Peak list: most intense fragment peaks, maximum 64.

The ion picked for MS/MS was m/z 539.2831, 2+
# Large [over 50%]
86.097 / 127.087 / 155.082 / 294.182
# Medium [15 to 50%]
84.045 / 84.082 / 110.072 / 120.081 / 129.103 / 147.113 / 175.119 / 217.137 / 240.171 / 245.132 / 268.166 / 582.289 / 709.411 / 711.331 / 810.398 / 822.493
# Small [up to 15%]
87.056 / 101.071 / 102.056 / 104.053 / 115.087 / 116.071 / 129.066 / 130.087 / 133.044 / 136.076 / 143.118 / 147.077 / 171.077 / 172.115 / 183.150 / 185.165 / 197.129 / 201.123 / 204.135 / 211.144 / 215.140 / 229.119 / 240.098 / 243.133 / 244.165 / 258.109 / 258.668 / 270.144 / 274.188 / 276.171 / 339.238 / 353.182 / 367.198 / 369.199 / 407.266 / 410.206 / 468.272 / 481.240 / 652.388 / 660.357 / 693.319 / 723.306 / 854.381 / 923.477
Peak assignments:
84.045 imm(E-H2O)
84.082 imm(K-NH3)
86.097 imm(L/I)
87.056 imm(N)
102.056 imm(E)
127.087 a2
129.103 y1-H2O
130.087 y1-NH3
136.076 imm(Y)
147.113 y1
155.082 b2
183.150 internal-PI-CO
201.123 internal-VE-CO
204.135 y2
211.144 internal-PI
229.119 internal-VE
240.171 a3
268.166 b3
367.198 y3
481.240 y4
582.289 y5
693.319 y6-H2O
711.331 y6
810.398 y7
923.477 y8
Candidate: GPIVETNYGK (99%)
Modifications: none
Elemental formula: C48H76N12O16
Error: +1.3 ppm
Cleavages seen: 8 of 9
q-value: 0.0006
Neutral mass: 1076.552 Da
Order not fixed by the main ion series: G1-P2

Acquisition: Proteins were proteolysed with trypsin. The data were collected using HCD fragmentation.